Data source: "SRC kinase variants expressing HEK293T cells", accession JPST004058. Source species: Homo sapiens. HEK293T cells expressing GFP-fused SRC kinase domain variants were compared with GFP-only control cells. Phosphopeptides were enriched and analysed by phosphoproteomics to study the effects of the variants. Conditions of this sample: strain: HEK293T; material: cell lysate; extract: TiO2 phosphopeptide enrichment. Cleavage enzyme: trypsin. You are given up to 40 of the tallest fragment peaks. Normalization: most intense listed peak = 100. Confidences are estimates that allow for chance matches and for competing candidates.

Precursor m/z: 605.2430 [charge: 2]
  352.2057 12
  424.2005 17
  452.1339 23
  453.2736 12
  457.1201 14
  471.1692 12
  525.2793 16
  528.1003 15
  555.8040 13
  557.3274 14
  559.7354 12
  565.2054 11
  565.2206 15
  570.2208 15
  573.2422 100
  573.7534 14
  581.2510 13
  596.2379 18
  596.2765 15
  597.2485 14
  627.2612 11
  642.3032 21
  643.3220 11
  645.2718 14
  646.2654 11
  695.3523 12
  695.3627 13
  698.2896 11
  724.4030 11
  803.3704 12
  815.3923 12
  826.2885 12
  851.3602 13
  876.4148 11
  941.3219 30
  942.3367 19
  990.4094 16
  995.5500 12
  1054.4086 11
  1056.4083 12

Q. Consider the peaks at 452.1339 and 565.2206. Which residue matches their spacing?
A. Here the gap is 113.0867, a match for leucine or isoleucine (L/I) with its residue mass of 113.0841.

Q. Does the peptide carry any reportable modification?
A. Yes, this peptide carries phosphorylation on Y1 and oxidation on M6.

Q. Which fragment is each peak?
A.
mz,ion
645.2718,y5
452.1339,b3 +Y(+79.97)AH
565.2206,b4 +L
826.2885,b6 +NM(+15.99)
941.3219,b7 +D
471.1692,b7^2
1054.4086,b8 +L
627.2612,y5-H2O
990.4094,b8-CH4SO
573.2422,precursor-CH4SO^2
596.2379,precursor-H2O^2

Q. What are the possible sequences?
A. Y(+79.97)AHLNM(+15.99)DLH
ID confidence: 0.99

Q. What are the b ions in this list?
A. b3, b4, b6, b7 and b8.

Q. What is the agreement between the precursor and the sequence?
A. That is an error of +2.4 ppm, since the calculated m/z is 605.2416.

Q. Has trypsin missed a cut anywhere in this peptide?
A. Missed sites: 0.